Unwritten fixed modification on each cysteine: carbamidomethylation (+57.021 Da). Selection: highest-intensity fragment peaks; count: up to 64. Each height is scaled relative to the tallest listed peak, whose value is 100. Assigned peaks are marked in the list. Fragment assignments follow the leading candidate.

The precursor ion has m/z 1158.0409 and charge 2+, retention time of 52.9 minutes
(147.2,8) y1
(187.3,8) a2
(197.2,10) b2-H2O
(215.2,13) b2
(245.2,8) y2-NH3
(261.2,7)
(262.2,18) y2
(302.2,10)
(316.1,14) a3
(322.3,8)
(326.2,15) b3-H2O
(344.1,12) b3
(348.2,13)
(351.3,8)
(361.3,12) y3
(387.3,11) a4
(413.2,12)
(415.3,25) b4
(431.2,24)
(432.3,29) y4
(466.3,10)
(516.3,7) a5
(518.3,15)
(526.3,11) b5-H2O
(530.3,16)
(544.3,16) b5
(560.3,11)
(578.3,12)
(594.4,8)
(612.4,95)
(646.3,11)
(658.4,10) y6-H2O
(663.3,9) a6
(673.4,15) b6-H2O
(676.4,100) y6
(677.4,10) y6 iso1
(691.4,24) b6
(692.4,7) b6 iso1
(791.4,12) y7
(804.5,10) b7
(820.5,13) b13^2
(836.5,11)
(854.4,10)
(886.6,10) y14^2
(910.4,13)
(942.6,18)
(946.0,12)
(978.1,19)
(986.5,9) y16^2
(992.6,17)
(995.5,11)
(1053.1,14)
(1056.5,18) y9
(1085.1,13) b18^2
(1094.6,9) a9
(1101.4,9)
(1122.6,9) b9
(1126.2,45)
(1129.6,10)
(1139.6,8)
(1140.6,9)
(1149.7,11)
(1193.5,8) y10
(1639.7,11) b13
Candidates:
1) ITEAEFLW(kyn)QHHQDPM(ox)AVDK - 0.85
Modified residues: oxidation to kynurenine on W8 and oxidation on M15 | Elemental formula: C102H151N27O33S | Monoisotopic mass: 2314.0688 Da | Error: -0.7 ppm | Bonds covered: 14 of 18 | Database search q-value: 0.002 | Neutral mass: 2314.067 Da

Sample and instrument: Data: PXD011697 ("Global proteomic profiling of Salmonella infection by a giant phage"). The sample: organism: Salmonella enterica serovar Typhimurium; material: cells; medium: M9CA medium with glucose. Proteolysis was carried out with trypsin. Instrument | Orbitrap Fusion Lumos. Fragment tolerance: 0.5 m/z.